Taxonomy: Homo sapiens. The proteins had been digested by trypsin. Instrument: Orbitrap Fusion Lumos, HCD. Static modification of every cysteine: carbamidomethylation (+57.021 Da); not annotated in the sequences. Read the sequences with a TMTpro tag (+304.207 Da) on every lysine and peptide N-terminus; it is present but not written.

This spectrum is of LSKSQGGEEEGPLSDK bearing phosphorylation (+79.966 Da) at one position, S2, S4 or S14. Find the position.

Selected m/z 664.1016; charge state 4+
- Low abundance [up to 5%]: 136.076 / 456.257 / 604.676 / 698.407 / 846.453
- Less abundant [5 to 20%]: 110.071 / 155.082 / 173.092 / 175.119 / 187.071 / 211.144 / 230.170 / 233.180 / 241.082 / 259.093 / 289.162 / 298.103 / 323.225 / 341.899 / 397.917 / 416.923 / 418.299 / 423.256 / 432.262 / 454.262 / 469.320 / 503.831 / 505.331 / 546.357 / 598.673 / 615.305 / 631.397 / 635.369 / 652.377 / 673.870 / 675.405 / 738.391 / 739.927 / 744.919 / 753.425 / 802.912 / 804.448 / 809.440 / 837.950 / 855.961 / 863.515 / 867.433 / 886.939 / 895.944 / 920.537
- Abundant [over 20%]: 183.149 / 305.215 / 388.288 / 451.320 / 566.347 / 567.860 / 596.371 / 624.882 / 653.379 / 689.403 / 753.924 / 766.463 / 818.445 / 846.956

The modification lies on S4, hence LSKS[Phospho]QGGEEEGPLSDK. When tested against b3^2 at 469.320 and b2 at 505.331, the placement at S4 holds and the placement at S2 does not. Evidence: y3 at 653.379, y4 at 766.463 and b11^2 at 895.944. Fits S4. Does not fit S14.

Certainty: 0.99
Fragment annotation:
155.08  int GP
183.15  int PL-28
187.07  int GE
211.14  int PL
241.08  int EE-18
259.09  int EE
305.22  whole tag
418.30  b1
423.26  y5-18^2
432.26  y5^2
451.32  y1
469.32  b3^2
503.83  b4-98^2
505.33  b2
566.35  y2
567.86  b5-98^2
596.37  b6-98^2
624.88  b7-98^2
635.37  y3-18
653.38  y3
673.87  b7^2
689.40  b8-98^2
738.39  b8^2
753.92  b9-98^2
766.46  y4
802.91  b9^2
818.45  b10-98^2
846.96  b11-98^2
863.52  y5
867.43  b10^2
886.94  b11-18^2
895.94  b11^2
920.54  y6